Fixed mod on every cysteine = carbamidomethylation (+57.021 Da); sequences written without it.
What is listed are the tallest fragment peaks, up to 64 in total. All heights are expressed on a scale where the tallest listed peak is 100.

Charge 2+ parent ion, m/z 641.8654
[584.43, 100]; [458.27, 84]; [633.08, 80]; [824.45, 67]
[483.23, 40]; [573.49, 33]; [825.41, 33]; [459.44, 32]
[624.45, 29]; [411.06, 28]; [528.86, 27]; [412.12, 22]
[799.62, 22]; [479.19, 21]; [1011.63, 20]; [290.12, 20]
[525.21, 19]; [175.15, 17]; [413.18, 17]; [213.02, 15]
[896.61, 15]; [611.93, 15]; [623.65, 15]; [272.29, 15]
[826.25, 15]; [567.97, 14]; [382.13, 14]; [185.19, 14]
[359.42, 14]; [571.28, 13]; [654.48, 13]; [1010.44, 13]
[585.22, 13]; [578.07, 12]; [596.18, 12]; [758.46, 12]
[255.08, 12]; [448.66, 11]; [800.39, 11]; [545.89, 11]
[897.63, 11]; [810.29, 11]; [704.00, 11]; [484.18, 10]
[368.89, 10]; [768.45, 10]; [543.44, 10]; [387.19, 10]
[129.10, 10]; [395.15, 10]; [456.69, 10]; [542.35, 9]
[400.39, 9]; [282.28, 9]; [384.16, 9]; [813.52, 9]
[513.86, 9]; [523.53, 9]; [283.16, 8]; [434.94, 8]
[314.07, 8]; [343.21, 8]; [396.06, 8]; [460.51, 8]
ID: DRDKNPVVALR
Reliability: 0.99
Chemical formula: C54H95N19O17; Calculated mass: 1281.7153 Da; Explained intensity: 36%; Cleavages seen: 8 of 10; Source protein: DNA-directed RNA polymerase subunit omega (rpoZ, A9VYZ2); Position in protein: 41-51; Protein's organism: Methylorubrum extorquens; Observed mass: 1281.716 Da; Stretches of unproven order: P6-V7, A9-L10
Identified fragments: 175.15 y1, 255.08 b2-17, 272.29 b2, 359.42 y3, 387.19 b3, 458.27 y4, 459.44 y4+i, 584.43 y10^2, 633.08 prec-18^2, 654.48 y6, 768.45 y7, 896.61 y8, 897.63 y8+i, 1011.63 y9

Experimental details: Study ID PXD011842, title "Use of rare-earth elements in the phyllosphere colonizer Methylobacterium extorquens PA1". Sample from Methylorubrum extorquens PA1. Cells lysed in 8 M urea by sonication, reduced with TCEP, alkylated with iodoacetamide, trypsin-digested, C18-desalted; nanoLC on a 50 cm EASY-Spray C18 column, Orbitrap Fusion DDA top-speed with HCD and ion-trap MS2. Sample conditions: strain: PA1; material: bacterial cells. Digestion enzyme: trypsin. Which instrument and fragmentation? Orbitrap Fusion and HCD. Fragment tolerance: 0.5 m/z.